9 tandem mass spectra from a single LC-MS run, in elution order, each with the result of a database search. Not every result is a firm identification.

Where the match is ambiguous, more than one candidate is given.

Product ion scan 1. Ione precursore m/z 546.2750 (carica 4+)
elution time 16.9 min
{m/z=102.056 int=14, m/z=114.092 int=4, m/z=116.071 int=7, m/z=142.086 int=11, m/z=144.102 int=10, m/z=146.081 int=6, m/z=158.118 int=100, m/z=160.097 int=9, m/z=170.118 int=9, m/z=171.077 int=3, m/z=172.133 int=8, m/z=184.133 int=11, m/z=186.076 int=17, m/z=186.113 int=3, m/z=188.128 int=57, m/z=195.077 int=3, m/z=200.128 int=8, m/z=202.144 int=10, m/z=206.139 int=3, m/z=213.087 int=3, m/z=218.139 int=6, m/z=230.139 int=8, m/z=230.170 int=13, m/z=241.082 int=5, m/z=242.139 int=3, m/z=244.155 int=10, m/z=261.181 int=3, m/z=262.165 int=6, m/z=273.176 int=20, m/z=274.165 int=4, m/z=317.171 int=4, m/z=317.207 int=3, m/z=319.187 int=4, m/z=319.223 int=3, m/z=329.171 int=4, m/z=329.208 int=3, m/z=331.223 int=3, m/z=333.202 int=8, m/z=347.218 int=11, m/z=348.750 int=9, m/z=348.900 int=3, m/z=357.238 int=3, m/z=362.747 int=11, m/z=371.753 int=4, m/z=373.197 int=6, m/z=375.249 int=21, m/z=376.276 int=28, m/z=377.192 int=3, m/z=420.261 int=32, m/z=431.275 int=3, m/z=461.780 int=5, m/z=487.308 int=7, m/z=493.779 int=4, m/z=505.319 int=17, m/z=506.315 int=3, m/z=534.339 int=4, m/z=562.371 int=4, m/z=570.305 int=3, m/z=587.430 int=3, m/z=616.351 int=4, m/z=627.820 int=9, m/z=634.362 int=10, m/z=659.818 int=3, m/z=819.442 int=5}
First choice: [TMT6plex]-K[TMT6plex]HN[Deamidated]M[Oxidation]C[Carbamidomethyl]GDTEEEK[TMT6plex]
Estimated confidence: confident
Precursor mass error: +2.7 ppm; Precursor neutral mass: 2181.071 Da
Fragment matches: {"420.261": "b3²⁺", "376.276": "y1", "505.319": "y2", "102.056": "Imm-E", "230.170": "intact tag", "362.747": "b2²⁺", "244.155": "y2-H2O²⁺", "634.362": "y3", "487.308": "y2-H2O", "373.197": "y4-H2O²⁺", "616.351": "y3-H2O", "493.779": "b4²⁺", "587.430": "b1", "659.818": "b7²⁺"}

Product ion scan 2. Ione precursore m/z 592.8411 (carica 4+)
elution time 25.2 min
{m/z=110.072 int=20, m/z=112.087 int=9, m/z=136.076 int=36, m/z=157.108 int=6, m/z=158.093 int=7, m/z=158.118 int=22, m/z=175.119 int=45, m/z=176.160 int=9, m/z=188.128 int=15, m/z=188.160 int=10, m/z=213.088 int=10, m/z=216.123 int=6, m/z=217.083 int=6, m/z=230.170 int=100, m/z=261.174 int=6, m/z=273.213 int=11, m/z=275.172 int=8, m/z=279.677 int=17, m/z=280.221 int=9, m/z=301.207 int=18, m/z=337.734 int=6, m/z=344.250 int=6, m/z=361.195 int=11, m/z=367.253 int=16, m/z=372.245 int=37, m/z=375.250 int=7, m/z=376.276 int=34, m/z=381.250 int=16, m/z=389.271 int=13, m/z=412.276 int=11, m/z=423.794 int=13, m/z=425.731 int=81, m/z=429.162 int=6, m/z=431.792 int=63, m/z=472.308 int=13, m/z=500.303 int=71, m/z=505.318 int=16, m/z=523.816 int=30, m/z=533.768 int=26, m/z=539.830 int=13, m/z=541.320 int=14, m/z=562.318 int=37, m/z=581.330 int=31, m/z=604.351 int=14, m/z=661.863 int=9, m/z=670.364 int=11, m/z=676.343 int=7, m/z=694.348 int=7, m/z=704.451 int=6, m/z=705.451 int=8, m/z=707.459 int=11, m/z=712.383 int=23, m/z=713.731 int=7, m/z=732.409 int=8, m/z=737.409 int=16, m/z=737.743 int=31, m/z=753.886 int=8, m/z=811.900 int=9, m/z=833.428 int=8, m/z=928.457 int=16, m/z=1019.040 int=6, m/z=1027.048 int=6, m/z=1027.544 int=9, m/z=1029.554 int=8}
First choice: [TMT6plex]-K[TMT6plex]SSLGN[Deamidated]DETDK[TMT6plex]EK[TMT6plex]
Estimated confidence: fairly confident
Precursor mass error: +2.0 ppm; Precursor neutral mass: 2367.335 Da
Fragment matches: {"230.170": "intact tag", "431.792": "y3²⁺", "372.245": "b3-H2O²⁺", "376.276": "y1", "581.330": "b7²⁺", "523.816": "b6²⁺", "505.318": "y2", "381.250": "b3²⁺", "604.351": "y6²⁺", "539.830": "y5²⁺", "661.863": "y7²⁺", "753.886": "b10²⁺", "337.734": "b2²⁺"}

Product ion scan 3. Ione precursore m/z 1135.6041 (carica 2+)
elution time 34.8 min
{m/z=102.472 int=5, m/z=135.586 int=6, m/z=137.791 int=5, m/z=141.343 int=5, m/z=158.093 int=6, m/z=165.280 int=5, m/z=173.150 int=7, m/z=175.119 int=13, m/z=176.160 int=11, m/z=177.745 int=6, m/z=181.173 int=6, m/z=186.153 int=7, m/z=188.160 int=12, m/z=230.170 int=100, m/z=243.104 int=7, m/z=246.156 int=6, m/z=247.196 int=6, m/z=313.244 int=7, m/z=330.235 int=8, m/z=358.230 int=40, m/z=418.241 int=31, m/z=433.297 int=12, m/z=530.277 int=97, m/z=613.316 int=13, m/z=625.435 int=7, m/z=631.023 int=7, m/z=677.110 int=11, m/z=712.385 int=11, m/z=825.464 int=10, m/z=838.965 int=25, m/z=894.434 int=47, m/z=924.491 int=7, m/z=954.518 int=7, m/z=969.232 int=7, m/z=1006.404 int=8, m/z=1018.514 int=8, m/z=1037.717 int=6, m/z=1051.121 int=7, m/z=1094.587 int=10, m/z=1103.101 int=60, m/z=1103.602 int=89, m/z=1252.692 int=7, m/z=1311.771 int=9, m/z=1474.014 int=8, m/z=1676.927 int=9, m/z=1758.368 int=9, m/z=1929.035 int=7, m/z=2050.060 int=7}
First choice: [TMT6plex]-QGDM[Oxidation]VLEK[TMT6plex]PYSEATAR at M+1
Estimated confidence: fairly confident
Precursor neutral mass: 2269.194 Da (M+1 peak)
Fragment matches: {"230.170": "intact tag", "530.277": "b3", "1103.602": "prec-CH4SO²⁺ M+1", "1103.101": "prec-CH4SO²⁺", "894.434": "y8", "358.230": "b1", "418.241": "y4", "613.316": "b4-CH4SO", "175.119": "y1", "712.385": "b5-CH4SO", "825.464": "b6-CH4SO", "1311.771": "b8-CH4SO", "330.235": "a1", "1018.514": "b7", "158.093": "y1-NH3", "246.156": "y2"}

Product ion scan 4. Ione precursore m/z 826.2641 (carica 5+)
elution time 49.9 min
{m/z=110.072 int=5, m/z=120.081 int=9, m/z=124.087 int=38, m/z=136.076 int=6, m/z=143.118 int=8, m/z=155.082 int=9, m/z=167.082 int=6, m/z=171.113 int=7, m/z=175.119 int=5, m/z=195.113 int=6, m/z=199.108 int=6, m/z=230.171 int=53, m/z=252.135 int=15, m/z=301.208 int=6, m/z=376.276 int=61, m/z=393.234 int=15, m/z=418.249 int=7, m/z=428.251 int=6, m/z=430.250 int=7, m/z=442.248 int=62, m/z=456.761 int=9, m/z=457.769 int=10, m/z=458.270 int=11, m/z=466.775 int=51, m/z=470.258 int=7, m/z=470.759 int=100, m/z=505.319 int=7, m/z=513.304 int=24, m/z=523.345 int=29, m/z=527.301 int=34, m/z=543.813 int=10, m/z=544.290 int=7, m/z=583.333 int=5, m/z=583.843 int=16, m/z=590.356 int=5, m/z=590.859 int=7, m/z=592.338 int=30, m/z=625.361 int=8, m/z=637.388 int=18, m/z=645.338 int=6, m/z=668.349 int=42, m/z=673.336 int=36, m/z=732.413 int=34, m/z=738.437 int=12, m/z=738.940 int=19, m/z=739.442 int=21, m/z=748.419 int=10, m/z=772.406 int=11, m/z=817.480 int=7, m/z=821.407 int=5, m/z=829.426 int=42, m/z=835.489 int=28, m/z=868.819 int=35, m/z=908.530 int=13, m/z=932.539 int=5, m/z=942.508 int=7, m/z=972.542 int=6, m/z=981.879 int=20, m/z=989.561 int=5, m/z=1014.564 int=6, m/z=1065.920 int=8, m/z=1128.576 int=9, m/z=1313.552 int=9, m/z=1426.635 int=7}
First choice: [TMT6plex]-AENEVGIGEPSLPSRPVVAK[TMT6plex]DPIEPPGPPTNFK[TMT6plex] at M+1
Estimated confidence: confident
Precursor neutral mass: 4126.284 Da (M+1 peak)
Fragment matches: {"376.276": "y1", "230.171": "intact tag", "466.775": "y6²⁺", "829.426": "b6", "673.336": "b4", "868.819": "b21³⁺", "592.338": "y9²⁺", "523.345": "y2", "835.489": "y5", "739.442": "y4 M+1", "981.879": "b24³⁺", "637.388": "y3", "252.135": "int(PPG)", "738.437": "y4", "772.406": "b5", "458.270": "y6-H2O²⁺ M+1", "543.813": "y8²⁺", "457.769": "y6-H2O²⁺", "155.082": "int(PG)", "120.081": "Imm-F", "1128.576": "b9", "143.118": "int(GI-CO)", "544.290": "b3", "942.508": "b7", "171.113": "int(GI)", "430.250": "b2", "817.480": "y5-H2O", "418.249": "y5²⁺", "972.542": "y7-NH3", "195.113": "int(PP)", "199.108": "int(PT)", "301.208": "b1", "645.338": "a4", "932.539": "y6", "583.333": "y9-H2O²⁺", "989.561": "y7"}

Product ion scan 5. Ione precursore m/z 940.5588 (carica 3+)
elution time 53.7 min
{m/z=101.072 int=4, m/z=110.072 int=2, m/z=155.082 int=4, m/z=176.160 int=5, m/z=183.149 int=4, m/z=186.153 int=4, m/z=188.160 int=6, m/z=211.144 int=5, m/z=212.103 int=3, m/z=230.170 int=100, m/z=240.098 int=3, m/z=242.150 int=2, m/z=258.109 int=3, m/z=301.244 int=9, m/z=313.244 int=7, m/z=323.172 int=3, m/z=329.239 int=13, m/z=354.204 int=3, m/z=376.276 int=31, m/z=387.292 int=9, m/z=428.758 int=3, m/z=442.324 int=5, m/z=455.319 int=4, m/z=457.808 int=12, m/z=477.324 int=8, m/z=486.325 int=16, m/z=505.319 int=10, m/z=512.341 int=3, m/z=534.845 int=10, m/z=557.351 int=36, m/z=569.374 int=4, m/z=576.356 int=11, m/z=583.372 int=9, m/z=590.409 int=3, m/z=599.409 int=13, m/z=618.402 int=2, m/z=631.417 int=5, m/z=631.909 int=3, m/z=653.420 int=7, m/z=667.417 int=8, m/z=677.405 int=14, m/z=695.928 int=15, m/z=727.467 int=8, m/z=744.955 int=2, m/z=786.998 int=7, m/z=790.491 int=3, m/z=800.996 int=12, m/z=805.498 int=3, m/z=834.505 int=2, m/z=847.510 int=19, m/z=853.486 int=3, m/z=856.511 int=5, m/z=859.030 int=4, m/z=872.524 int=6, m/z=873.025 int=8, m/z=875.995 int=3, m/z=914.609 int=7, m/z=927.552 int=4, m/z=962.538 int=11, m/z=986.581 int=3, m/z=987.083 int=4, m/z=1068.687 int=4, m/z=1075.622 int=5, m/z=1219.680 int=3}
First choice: none found
Precursor neutral mass: 2818.655 Da

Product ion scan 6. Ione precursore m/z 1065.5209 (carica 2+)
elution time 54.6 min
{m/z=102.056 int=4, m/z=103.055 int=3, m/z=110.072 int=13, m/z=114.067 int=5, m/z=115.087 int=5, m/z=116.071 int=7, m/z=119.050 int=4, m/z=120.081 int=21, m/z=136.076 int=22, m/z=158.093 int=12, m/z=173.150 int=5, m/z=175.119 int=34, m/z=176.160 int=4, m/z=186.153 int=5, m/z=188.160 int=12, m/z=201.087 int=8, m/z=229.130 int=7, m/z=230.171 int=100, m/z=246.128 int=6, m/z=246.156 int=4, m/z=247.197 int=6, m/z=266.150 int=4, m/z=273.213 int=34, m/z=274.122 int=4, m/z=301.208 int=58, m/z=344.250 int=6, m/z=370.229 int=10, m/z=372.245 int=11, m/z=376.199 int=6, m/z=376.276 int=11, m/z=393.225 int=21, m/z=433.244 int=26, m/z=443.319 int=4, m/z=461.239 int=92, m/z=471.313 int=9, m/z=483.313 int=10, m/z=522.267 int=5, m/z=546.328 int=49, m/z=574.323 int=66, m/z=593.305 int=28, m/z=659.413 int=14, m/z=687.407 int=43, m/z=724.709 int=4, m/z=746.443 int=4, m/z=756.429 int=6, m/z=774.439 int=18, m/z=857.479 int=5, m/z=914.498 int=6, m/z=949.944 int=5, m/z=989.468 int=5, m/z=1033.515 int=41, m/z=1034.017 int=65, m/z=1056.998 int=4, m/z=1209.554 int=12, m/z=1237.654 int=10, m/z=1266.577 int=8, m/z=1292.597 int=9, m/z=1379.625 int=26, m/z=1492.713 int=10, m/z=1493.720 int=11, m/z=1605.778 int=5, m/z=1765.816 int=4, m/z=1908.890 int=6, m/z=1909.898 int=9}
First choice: [TMT6plex]-AC[Carbamidomethyl]LISM[Oxidation]GYD[Dehydrated]LGEAEFAR
Estimated confidence: leaning
Other candidates: [TMT6plex]-AC[Carbamidomethyl]LISM[Oxidation]GYDLGE[Dehydrated]AEFAR [doubtful]
Positional isomers that this scan does not fully resolve.
Precursor neutral mass: 2129.027 Da
Fragment matches for the leading candidate: {"230.171": "intact tag", "461.239": "b2", "574.323": "b3", "1034.017": "prec-CH4SO²⁺ M+1", "301.208": "b1", "546.328": "a3", "687.407": "b4", "1033.515": "prec-CH4SO²⁺", "273.213": "a1", "175.119": "y1", "593.305": "y5", "433.244": "a2", "1379.625": "y13-CH4SO", "136.076": "Imm-Y", "393.225": "y3", "120.081": "Imm-F", "774.439": "b5", "659.413": "a4", "1209.554": "y11", "158.093": "y1-NH3", "1493.720": "y14-CH4SO M+1", "1492.713": "y14-CH4SO", "1292.597": "y12-CH4SO", "201.087": "int(EA)", "229.130": "y2-NH3", "376.199": "y3-NH3", "756.429": "b5-H2O", "914.498": "b7-CH4SO", "246.128": "int(C[Carbamidomethyl]L-CO)", "857.479": "b6-CH4SO", "989.468": "y9", "522.267": "y4", "274.122": "int(C[Carbamidomethyl]L)", "746.443": "a5", "246.156": "y2", "1765.816": "y16-CH4SO", "1056.998": "prec-NH3²⁺", "102.056": "Imm-E"}

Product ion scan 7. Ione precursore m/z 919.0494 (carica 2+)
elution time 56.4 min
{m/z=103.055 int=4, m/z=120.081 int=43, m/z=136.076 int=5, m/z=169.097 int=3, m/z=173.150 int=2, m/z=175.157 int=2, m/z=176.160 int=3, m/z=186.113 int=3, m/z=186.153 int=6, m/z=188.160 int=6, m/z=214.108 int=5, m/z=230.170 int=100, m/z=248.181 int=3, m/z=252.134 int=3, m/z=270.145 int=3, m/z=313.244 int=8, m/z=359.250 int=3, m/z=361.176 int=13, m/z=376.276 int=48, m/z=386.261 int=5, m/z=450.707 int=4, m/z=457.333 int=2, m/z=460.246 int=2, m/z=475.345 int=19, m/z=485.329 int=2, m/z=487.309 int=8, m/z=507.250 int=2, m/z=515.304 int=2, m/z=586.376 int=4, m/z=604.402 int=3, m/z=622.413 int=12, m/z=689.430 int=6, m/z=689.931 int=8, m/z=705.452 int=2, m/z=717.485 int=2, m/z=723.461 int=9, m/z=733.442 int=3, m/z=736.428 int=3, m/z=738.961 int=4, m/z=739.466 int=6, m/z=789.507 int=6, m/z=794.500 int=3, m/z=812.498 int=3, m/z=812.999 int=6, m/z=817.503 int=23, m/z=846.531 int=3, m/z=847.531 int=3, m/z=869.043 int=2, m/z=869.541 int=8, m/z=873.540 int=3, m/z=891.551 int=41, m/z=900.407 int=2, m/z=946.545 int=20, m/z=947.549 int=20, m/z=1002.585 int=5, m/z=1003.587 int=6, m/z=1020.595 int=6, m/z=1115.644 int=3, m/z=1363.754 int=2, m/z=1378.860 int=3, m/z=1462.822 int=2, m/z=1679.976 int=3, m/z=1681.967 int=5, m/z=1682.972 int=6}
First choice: [TMT6plex]-LFVK[Succinyl]EPATFVK[TMT6plex]
Estimated confidence: fairly confident
Precursor mass error: +2.2 ppm; Precursor neutral mass: 1836.084 Da
Fragment matches: {"230.170": "intact tag", "376.276": "y1", "120.081": "Imm-F", "891.551": "y6", "817.503": "b4", "947.549": "b5 M+1", "946.545": "b5", "475.345": "y2", "622.413": "y3", "723.461": "y4", "1003.587": "y7-H2O M+1", "789.507": "a4", "1020.595": "y7", "1002.585": "y7-H2O", "873.540": "y6-H2O", "252.134": "int(PAT-H2O)", "359.250": "y1-NH3", "604.402": "y3-H2O", "169.097": "int(PA)", "270.145": "int(PAT)", "794.500": "y5", "457.333": "y2-H2O", "705.452": "y4-H2O"}

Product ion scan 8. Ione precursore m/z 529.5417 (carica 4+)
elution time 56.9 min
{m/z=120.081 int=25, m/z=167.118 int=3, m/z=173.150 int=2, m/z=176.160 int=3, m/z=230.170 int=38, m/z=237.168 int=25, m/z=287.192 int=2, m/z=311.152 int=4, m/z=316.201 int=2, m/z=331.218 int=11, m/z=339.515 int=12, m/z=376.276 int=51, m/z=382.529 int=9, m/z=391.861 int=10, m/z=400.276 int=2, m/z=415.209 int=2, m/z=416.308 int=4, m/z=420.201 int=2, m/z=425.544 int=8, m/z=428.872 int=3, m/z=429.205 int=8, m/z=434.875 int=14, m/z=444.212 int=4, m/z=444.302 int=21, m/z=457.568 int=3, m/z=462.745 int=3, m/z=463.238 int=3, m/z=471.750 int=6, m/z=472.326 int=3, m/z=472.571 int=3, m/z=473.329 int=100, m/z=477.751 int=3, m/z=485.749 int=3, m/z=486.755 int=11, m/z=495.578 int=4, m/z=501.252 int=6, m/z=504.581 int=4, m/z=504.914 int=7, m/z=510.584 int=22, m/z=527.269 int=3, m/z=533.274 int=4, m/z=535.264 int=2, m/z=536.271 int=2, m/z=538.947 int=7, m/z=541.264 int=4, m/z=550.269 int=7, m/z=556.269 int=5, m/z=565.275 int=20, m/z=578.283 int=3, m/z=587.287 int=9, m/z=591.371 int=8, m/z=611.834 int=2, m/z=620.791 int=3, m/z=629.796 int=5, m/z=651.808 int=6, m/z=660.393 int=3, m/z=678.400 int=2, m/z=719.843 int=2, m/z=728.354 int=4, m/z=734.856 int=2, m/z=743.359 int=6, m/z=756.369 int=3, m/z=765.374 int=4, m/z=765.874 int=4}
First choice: [TMT6plex]-TLFSSQIEELNLPK[TMT6plex] plus a calcium ion in place of two protons (+37.947 Da), site not determined
Estimated confidence: fairly confident
Precursor neutral mass: 2114.138 Da
Fragment matches: {"473.329": "y2", "376.276": "y1", "230.170": "intact tag", "120.081": "Imm-F", "237.168": "y2²⁺", "444.302": "b2", "331.218": "b1", "591.371": "b3", "416.308": "a2", "660.393": "b4-H2O", "678.400": "b4", "611.834": "y8²⁺"}

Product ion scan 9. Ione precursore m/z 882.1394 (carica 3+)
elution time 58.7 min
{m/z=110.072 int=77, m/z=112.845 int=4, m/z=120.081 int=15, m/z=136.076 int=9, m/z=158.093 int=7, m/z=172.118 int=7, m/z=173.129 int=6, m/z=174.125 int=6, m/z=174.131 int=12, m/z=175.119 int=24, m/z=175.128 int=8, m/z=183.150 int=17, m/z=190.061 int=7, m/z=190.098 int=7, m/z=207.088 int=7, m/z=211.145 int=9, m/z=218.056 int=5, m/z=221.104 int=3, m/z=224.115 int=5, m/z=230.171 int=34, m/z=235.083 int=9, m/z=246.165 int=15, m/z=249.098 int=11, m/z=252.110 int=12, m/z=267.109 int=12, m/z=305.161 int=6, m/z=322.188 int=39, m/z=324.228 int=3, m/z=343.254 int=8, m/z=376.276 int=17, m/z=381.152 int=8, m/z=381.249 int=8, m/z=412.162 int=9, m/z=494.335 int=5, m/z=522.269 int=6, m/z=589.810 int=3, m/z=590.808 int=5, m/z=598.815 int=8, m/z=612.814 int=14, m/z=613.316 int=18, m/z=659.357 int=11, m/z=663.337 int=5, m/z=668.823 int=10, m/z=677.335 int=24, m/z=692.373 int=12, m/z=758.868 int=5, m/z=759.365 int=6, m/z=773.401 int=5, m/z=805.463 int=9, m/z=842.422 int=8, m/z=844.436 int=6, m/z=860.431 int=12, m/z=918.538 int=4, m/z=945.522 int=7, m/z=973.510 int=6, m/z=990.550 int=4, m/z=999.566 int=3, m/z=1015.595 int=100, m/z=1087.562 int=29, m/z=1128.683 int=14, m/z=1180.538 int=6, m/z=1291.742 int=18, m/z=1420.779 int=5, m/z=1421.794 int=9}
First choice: not identified
Precursor neutral mass: 2643.396 Da

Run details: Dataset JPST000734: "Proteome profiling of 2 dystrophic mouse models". The sample was sourced from Mus musculus. The sample: strain: C57BL/6 background; material: tibialis anterior muscle; health: mixed: healthy and Duchenne muscular dystrophy models; time: 16 weeks of age; multiplexed genotypes: wild type, mdx, mdx52 (3 mice each); fraction: IEF fraction 56. The digest was prepared with trypsin. For these measurements the instrument was Q Exactive and fragmentation was done by HCD.